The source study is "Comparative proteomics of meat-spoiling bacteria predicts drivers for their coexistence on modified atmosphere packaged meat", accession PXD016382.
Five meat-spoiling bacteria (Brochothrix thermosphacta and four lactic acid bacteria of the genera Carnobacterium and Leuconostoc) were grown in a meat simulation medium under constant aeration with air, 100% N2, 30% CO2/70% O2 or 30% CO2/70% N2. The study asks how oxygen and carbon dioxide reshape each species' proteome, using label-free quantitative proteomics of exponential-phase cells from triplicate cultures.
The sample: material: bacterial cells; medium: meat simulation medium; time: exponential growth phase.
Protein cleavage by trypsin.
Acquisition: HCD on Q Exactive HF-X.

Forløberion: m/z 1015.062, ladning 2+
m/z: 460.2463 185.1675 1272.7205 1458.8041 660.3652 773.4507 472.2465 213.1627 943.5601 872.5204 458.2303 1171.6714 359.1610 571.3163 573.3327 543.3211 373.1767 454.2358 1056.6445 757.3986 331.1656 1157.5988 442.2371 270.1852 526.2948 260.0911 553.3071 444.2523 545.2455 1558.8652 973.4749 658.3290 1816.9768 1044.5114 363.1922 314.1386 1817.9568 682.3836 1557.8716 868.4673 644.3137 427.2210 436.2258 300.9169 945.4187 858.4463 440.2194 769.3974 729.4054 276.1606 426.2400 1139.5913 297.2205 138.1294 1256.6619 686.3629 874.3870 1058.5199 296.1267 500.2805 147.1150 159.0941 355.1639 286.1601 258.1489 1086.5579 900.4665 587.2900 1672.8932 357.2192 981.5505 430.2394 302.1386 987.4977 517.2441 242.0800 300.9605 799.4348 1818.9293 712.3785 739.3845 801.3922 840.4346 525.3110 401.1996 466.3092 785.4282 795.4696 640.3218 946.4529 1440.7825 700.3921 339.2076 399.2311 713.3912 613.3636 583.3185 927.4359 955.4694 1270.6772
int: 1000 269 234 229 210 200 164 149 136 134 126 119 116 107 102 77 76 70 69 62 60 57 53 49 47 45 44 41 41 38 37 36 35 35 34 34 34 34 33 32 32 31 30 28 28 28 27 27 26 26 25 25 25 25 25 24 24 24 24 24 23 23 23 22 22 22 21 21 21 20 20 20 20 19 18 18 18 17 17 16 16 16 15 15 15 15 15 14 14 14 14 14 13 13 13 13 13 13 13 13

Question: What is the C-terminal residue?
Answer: K, that is, lysine.

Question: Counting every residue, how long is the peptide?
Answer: It has 19 residues.

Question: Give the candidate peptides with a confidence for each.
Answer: VIGSDVWTDLAVLSIPSEK, probability 99%

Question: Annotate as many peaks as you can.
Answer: 147.1150 = y1+; 159.0941 = imm. W; 185.1675 = a2+; 213.1627 = b2+; 242.0800 = int GSD-H2O; 258.1489 = y2-H2O+; 260.0911 = int GSD; 270.1852 = b3+; 276.1606 = y2+; 286.1601 = int VW; 296.1267 = int PSE-H2O; 302.1386 = int SDV; 314.1386 = int PSE; 339.2076 = b4-H2O+; 357.2192 = b4+; 359.1610 = int GSDV; 363.1922 = y3+; 373.1767 = int IGSD; 399.2311 = int DLAV; 427.2210 = int IPSE; 442.2371 = y4-H2O+; 444.2523 = a5+; 454.2358 = b5-H2O+; 460.2463 = y4+; 472.2465 = b5+; 543.3211 = a6+; 553.3071 = b6-H2O+; 571.3163 = b6+; 573.3327 = y5+; 660.3652 = y6+; 729.4054 = a7+; 739.3845 = b7-H2O+; 757.3986 = b7+; 773.4507 = y7+; 840.4346 = b8-H2O+; 858.4463 = b8+; 872.5204 = y8+; 900.4665 = y17-NH3++; 943.5601 = y9+; 955.4694 = b9-H2O+; 973.4749 = b9+; 1056.6445 = y10+; 1086.5579 = b10+; 1139.5913 = b11-H2O+; 1157.5988 = b11+; 1171.6714 = y11+; 1256.6619 = b12+; 1272.7205 = y12+; 1440.7825 = y13-H2O+; 1458.8041 = y13+; 1557.8716 = y14+; 1558.8652 = y14+ M+1; 1672.8932 = y15+